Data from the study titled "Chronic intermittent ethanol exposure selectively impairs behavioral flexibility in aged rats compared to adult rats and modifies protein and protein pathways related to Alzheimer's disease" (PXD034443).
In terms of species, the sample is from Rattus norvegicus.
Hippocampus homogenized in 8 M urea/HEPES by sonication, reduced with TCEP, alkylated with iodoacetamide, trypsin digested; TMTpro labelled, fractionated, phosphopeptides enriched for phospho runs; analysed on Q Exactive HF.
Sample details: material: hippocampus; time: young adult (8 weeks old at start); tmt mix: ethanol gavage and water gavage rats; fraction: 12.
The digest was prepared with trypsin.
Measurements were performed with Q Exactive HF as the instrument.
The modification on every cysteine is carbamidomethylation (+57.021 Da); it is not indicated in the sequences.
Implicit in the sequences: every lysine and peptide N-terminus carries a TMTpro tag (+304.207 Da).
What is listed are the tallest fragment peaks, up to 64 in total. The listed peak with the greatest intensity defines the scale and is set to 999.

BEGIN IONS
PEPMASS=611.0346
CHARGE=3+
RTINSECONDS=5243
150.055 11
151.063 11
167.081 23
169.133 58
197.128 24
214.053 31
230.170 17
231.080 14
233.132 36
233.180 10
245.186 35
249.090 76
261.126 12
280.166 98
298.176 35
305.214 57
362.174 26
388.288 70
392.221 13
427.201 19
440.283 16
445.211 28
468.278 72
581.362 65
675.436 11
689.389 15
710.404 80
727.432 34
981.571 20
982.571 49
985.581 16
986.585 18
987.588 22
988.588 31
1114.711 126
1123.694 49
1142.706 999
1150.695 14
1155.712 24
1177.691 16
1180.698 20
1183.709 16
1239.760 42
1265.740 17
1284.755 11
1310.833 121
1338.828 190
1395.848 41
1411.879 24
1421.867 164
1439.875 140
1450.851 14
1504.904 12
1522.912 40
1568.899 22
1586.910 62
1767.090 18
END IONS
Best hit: YLEKPVTM[Oxidation]LL (0.99)
Modified residues: oxidation on M8 | Formula: C73[13C]14H145N13[15N]4O22S | Calculated monoisotopic mass: 1830.0822 Da | Precursor mass error: -0.1 ppm | Backbone bonds with an ion: 8 of 9 | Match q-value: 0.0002 | Protein's organism: Rattus norvegicus | Measured neutral mass: 1830.082 Da | Order not shown by the fragments: none
Annotated peaks:
b4 1142.706
b6 1338.828
b7-18 1421.867
b7 1439.875
a4 1114.711
a6 1310.833
int. PVT-18 280.166
b3 710.404
int. TM[Oxidation] 249.090
b1 468.278
b2 581.362
b8 1586.910
int. PV-28 169.133
whole tag 305.214
b5 1239.760
b8-64 1522.912
int. M[Oxidation]L-28 233.132
y2 245.186
int. PVT 298.176
int. PVTM[Oxidation] 445.211
int. TM[Oxidation]L 362.174
int. PV 197.128
a7 1411.879
b8-18 1568.899
a1 440.283
y6 689.389
int. TM[Oxidation]-18 231.080
y3 392.221
int. M[Oxidation]L 261.126
int. LEK 675.436